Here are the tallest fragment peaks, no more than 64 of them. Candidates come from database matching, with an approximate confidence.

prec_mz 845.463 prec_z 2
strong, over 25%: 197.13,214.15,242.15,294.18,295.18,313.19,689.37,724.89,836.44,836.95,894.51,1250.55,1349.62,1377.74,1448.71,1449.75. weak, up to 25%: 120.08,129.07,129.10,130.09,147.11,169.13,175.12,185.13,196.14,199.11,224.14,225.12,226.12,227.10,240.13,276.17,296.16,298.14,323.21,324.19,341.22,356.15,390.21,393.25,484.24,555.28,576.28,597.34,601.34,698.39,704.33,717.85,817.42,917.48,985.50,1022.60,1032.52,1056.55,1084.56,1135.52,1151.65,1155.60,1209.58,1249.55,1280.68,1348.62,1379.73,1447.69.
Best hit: QIAPEEKPVTGFVFK
Reliability: 99%
Alternative assignments: -
Calculated monoisotopic mass: 1688.9138 Da
Bond coverage: 11 of 14
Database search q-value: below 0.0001
Stretches of unproven order: Q1-I2, P8-V9, G11-F12
Peak labels: 120.08 (immonium F); 129.10 (y1-H2O); 130.09 (y1-NH3); 147.11 (y1); 169.13 (internal PV-CO); 185.13 (internal IA); 197.13 (internal PV); 199.11 (internal PE-CO); 214.15 (a2); 224.14 (b2-H2O); 225.12 (b2-NH3); 227.10 (internal PE); 242.15 (b2); 276.17 (y2-H2O); 294.18 (y2); 295.18 (b3-H2O); 296.16 (b3-NH3); 298.14 (internal APE); 313.19 (b3); 356.15 (internal PEE); 393.25 (y3); 484.24 (internal PEEK); 597.34 (y5); 601.34 (internal PVTGFV); 689.37 (y12 2+); 698.39 (y6); 724.89 (y13 2+); 836.95 (p-NH3 2+); 894.51 (y8); 1022.60 (y9); 1151.65 (y10); 1280.68 (y11); 1377.74 (y12); 1379.73 (b13-NH3)

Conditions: Taxon: Paracoccus denitrificans SD1. The sample: material: cells. The peptides result from digestion with trypsin. Instrument = Orbitrap Exploris 480; fragmentation = HCD.